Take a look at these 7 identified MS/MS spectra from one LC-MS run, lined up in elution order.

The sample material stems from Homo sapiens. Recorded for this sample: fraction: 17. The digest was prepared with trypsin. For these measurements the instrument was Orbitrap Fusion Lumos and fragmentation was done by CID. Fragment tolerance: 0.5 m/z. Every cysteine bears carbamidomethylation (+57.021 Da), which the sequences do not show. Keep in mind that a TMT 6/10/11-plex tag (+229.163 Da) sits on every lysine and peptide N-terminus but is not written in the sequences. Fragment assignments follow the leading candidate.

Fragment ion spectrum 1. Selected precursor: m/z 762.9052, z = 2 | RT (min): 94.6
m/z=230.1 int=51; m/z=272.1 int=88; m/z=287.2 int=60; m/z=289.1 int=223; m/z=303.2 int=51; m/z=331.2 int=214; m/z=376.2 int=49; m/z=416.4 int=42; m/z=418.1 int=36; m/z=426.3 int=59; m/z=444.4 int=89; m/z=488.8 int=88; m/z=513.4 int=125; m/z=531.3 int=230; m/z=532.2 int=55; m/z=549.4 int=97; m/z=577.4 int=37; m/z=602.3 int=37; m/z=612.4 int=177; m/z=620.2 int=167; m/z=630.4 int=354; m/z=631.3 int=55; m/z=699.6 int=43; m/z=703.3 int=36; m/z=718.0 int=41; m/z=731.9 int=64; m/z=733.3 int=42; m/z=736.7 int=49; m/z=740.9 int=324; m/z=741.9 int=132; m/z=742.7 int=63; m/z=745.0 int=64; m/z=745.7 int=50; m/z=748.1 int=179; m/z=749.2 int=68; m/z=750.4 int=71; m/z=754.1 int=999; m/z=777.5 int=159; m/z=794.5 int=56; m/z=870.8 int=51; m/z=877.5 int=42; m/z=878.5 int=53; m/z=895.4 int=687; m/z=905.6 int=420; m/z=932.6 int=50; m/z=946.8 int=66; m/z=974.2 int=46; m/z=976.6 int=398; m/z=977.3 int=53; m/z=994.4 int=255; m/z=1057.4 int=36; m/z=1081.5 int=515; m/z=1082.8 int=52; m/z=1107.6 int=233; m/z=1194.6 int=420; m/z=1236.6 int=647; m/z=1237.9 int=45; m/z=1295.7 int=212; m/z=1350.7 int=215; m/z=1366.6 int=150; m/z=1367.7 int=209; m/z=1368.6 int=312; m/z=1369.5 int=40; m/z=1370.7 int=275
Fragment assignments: {"289.1": "y2 +NR", "418.1": "y3 +E", "549.4": "y4 +M", "620.2": "y5 +A", "748.1": "y6 +Q", "895.4": "y7 +F", "994.4": "y8 +V", "1081.5": "y9 +S", "1194.6": "y10 +L", "331.2": "b1 +T", "444.4": "b2 +L", "531.3": "b3 +S", "630.4": "b4 +V", "777.5": "b5 +F", "905.6": "b6 +Q", "976.6": "b7 +A", "1107.6": "b8 +M", "1236.6": "b9 +E", "1350.7": "b10 +N", "272.1": "y2-NH3", "488.8": "y8-H2O(2+)", "426.3": "b2-H2O", "513.4": "b3-H2O", "612.4": "b4-H2O", "303.2": "a1", "416.4": "a2", "877.5": "a6", "754.1": "parent-H2O(2+)", "631.3": "b4 M+1", "749.2": "y6 M+1"}
Assignment: TLSVFQAMENR
Chance of being right: 99%

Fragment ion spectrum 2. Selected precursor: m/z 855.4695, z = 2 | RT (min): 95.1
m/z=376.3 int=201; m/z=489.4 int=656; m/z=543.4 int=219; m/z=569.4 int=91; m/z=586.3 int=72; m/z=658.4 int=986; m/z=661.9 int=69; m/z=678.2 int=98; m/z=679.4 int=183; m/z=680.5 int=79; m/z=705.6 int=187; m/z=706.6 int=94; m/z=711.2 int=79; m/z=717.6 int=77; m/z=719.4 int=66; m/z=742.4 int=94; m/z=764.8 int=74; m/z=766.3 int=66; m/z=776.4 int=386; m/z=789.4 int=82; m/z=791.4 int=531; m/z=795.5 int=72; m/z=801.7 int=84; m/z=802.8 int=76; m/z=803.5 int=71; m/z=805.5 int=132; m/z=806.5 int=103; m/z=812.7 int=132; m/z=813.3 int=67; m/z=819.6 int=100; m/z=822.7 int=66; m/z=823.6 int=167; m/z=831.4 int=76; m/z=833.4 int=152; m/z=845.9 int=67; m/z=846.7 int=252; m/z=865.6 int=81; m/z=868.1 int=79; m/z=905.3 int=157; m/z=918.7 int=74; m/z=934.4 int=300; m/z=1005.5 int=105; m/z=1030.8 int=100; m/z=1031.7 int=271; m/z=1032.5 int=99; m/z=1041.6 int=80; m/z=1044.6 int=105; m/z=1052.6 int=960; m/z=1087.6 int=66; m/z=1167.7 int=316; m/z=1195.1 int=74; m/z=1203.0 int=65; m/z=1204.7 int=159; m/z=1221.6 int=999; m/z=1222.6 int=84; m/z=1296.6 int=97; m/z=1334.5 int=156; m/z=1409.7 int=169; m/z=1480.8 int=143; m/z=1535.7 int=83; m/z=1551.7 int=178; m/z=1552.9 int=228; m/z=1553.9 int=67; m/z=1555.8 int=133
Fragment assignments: {"376.3": "y1 +K", "489.4": "y2 +L", "776.4": "y5 +ATD", "905.3": "y6 +E", "1052.6": "y7 +F", "1167.7": "y8 +D", "1296.6": "y9 +E", "1409.7": "y10 +L", "543.4": "b3 +ALE", "658.4": "b4 +D", "805.5": "b5 +F", "934.4": "b6 +E", "1005.5": "b7 +A", "1221.6": "b9 +TD", "1334.5": "b10 +L", "586.3": "y3-H2O", "705.6": "y4 or y10(2+)", "846.7": "parent-H2O(2+)", "1222.6": "b9 M+1"}
Assignment: ALEDFEATDLK
Chance of being right: 99%

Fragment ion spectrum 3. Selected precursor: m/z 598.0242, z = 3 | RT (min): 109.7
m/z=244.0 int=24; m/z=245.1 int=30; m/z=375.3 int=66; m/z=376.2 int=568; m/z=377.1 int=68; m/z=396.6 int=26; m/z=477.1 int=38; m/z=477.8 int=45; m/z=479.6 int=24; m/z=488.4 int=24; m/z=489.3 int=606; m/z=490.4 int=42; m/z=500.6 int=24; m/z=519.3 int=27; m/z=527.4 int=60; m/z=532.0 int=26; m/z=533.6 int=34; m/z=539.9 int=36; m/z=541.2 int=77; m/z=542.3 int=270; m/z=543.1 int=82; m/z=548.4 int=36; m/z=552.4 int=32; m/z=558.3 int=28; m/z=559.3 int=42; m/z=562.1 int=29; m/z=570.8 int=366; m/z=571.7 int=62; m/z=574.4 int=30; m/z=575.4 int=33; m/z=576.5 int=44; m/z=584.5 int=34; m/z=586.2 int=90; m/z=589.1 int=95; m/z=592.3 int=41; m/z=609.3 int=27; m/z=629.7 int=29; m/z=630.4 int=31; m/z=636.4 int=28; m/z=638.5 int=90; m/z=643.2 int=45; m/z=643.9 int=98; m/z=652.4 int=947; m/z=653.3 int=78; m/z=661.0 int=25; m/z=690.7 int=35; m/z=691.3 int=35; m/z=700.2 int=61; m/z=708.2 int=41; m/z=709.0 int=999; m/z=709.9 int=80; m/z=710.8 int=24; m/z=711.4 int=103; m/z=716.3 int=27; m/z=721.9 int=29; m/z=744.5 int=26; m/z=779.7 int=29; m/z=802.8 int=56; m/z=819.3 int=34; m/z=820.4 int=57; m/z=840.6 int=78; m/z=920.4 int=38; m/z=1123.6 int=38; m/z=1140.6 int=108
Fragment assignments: {"376.2": "y1 +K", "489.3": "y2 +I", "652.4": "y3 +Y", "541.2": "y7(2+)", "527.4": "b3 +LAL", "711.4": "b5 +AL", "840.6": "b6 +E", "477.8": "b7(2+) +N", "542.3": "b8(2+) +E", "1140.6": "b9 +G", "570.8": "b9(2+)", "709.0": "b11(2+) +YI", "820.4": "y5-H2O", "1123.6": "b9-NH3", "589.1": "y8-H2O(2+) or y8-NH3(2+)", "377.1": "y1 M+1", "490.4": "y2 M+1", "653.3": "y3 M+1"}
Assignment: LALALENEGYIK
Chance of being right: 99%

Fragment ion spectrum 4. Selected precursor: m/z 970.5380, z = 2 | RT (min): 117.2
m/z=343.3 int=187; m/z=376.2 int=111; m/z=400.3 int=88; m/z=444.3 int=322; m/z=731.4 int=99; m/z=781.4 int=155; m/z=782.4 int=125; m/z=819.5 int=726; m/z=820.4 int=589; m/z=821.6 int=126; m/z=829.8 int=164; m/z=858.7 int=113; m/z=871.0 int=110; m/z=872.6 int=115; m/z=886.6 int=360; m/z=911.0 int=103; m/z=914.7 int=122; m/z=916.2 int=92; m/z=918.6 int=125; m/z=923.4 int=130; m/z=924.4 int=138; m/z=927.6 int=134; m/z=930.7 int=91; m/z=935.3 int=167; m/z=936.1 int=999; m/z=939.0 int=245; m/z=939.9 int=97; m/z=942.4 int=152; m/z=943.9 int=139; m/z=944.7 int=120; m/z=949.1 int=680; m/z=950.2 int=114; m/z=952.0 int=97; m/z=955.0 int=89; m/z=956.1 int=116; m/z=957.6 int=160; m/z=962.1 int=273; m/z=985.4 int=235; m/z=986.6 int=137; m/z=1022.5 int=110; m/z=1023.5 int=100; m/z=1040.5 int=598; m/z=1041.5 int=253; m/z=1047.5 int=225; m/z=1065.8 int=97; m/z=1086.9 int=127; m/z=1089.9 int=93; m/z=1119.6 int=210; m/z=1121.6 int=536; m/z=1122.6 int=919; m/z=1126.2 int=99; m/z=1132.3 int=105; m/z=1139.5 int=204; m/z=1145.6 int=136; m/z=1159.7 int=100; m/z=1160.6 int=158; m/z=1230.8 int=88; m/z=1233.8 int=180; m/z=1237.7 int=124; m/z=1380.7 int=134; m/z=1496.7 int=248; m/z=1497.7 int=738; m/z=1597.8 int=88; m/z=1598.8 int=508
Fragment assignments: {"781.4": "y7", "1022.5": "y9 +QL", "1121.6": "y10 +V", "1496.7": "y13 +PYD", "1597.8": "y14 +T", "343.3": "b1 +I", "444.3": "b2 +T", "819.5": "b5 +PYD", "918.6": "b6 +V", "1159.7": "b8 +QL"}
Assignment: ITPYDVQLGYSVLSR
Chance of being right: 90%

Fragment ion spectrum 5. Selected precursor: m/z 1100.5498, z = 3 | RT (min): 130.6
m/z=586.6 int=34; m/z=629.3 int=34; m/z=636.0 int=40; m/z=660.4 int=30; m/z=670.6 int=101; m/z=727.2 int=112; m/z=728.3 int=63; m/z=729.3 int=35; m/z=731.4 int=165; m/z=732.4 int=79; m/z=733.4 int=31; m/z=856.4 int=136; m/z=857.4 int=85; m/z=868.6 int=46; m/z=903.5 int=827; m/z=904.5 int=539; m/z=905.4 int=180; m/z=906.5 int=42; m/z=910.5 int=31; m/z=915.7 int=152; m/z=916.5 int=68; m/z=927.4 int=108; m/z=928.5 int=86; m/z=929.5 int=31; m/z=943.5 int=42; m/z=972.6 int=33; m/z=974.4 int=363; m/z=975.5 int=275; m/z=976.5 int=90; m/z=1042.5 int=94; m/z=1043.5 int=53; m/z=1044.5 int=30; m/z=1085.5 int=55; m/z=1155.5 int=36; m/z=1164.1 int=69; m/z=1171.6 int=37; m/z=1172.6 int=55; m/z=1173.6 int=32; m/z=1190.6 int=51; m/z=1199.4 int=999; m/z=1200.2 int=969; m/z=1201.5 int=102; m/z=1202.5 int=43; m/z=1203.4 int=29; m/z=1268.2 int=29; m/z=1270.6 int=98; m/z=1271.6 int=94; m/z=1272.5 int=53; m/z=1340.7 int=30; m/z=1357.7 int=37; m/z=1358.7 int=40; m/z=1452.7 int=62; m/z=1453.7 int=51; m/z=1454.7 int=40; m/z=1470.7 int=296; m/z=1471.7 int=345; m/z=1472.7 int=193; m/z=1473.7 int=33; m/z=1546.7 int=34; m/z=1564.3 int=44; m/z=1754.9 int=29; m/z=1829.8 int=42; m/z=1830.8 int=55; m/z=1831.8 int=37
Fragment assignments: {"903.5": "y9", "974.4": "y10 +A", "1201.5": "y12 +VQ", "1546.7": "y15 +ETD", "1829.8": "y18 +PSV", "915.7": "y18(2+)", "660.4": "b4", "731.4": "b5 +A", "943.5": "b7 +PD", "1042.5": "b8 +V", "1171.6": "b9 +E", "1270.6": "b10 +V", "1357.7": "b11 +S", "1470.7": "b12 +L", "1199.4": "b21(2+)", "1085.5": "y11-NH3", "1452.7": "b12-H2O", "868.6": "b15-H2O(2+)", "904.5": "y9 M+1", "975.5": "y10 M+1", "1043.5": "b8 M+1", "1202.5": "y12 M+1", "1271.6": "b10 M+1", "1453.7": "b12-H2O M+1", "1830.8": "y18 M+1"}
Assignment: AEVMAPDVEVSLPSVETDVQAPGSMLDGAR
Chance of being right: 90%

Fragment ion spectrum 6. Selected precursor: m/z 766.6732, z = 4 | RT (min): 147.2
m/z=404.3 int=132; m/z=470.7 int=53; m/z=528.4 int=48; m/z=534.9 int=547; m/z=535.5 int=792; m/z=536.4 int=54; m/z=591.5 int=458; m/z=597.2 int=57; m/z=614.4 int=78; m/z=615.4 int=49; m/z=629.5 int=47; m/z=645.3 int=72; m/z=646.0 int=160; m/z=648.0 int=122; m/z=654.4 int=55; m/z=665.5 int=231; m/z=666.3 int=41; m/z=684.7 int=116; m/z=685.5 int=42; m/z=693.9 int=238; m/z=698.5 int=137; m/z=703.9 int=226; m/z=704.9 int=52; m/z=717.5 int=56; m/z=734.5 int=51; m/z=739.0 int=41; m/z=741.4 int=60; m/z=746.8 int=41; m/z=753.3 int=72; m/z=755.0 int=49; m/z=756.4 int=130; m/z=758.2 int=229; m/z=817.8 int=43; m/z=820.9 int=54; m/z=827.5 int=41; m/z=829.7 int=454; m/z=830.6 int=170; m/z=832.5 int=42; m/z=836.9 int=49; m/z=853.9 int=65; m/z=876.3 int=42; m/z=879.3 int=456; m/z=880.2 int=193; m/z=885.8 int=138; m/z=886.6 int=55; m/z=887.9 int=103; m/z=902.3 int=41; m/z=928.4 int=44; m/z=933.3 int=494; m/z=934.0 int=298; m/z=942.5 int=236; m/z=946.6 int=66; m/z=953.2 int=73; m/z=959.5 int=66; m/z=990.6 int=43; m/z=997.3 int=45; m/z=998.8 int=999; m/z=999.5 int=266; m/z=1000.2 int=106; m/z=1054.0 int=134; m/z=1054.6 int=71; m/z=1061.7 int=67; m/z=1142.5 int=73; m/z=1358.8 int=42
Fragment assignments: {"404.3": "y3 +TQR", "614.4": "y5 +PI", "534.9": "y7(2+) +PK", "591.5": "y8(2+) +I", "648.0": "y9(2+) +L", "698.5": "y10(2+) +T", "756.4": "y11(2+) +D", "829.7": "y12(2+) +F", "879.3": "y13(2+) +V", "1054.0": "y16(2+) +DSF", "758.2": "b5", "703.9": "b11(2+)", "885.8": "b14(2+) +FDT", "998.8": "b16(2+) +LI", "741.4": "b5-NH3", "827.5": "b6-H2O", "1142.5": "b9-H2O", "933.3": "b15-H2O(2+)"}
Assignment: GVEENSLDSFVFDTLIPKPITQR
Chance of being right: 99%

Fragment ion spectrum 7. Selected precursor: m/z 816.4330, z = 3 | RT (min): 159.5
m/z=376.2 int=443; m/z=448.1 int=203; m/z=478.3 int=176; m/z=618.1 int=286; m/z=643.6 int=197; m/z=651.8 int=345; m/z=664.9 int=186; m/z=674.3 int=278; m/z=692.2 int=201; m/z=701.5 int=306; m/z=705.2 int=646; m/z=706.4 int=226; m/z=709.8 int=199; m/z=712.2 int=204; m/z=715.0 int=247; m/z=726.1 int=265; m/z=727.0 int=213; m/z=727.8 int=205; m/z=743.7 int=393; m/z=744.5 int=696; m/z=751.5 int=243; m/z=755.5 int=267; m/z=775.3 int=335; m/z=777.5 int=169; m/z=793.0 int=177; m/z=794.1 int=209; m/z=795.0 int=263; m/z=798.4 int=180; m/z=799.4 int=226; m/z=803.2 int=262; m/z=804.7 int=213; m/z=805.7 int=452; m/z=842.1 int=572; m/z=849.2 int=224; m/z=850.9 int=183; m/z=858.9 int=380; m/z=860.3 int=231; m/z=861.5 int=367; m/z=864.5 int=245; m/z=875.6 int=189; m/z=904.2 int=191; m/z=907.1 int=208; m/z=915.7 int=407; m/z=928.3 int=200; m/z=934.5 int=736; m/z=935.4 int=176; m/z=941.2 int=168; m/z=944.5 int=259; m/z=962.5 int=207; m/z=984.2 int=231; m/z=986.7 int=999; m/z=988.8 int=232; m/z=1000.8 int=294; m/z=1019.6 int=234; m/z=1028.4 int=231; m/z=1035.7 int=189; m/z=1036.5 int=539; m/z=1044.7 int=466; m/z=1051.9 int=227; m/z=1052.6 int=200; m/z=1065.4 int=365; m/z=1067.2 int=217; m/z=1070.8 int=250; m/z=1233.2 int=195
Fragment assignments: {"860.3": "y7", "715.0": "y13(2+)", "1019.6": "b7", "651.8": "b10(2+) +PAD", "743.7": "b12(2+) +IA", "850.9": "b14(2+) +TL", "915.7": "b15(2+) +E", "842.1": "b14-H2O(2+)", "448.1": "y3 or b2", "1000.8": "y18(2+) or b17(2+)"}
Assignment: SMPVFLDPADIATLEGISWR
Chance of being right: 90%